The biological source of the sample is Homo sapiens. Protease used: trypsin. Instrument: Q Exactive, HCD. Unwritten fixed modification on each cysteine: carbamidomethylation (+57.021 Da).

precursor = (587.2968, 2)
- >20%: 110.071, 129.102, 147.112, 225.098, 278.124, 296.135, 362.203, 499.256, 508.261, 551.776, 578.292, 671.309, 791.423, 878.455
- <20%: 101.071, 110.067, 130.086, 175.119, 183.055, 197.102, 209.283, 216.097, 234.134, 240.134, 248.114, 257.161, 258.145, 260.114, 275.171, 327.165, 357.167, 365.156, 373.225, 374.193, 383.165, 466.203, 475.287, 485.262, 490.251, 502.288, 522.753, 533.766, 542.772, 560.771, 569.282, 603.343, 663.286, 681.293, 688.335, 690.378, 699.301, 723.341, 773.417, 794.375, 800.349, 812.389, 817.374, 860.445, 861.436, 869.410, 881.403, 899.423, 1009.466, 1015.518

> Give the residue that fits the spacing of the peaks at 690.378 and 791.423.
Peak-to-peak difference 101.045; matches threonine (T), residue mass 101.048.

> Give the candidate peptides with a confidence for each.
ASHSTSQLSQK (confidence 0.99)

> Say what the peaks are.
[(147.112, "y1"), (275.171, "y2"), (362.203, "y3"), (475.287, "y4"), (603.343, "y5"), (690.378, "y6"), (791.423, "y7"), (878.455, "y8"), (1015.518, "y9"), (508.261, "y9(2+)"), (551.776, "y10(2+)"), (296.135, "b3"), (383.165, "b4"), (699.301, "b7"), (812.389, "b8"), (899.423, "b9"), (129.102, "y1-H2O"), (130.086, "y1-NH3"), (257.161, "y2-H2O"), (258.145, "y2-NH3"), (773.417, "y7-H2O"), (860.445, "y8-H2O"), (861.436, "y8-NH3"), (499.256, "y9-H2O(2+)"), (542.772, "y10-H2O(2+)"), (278.124, "b3-H2O"), (365.156, "b4-H2O"), (466.203, "b5-H2O"), (681.293, "b7-H2O"), (794.375, "b8-H2O"), (881.403, "b9-H2O"), (1009.466, "b10-H2O"), (671.309, "a7"), (578.292, "prec-H2O(2+)"), (197.102, "internal SH-CO"), (216.097, "internal SQ"), (225.098, "internal SH"), (101.071, "Q immonium"), (110.071, "H immonium")]

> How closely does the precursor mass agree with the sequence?
Expected m/z 587.2966; deviation +0.4 ppm.

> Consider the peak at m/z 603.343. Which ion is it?
Peak m/z 603.343 -> y5: the last 5 residues (QLSQK), charge 1+.

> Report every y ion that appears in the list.
y1, y2, y3, y4, y5, y6, y7, y8, y9 and y10.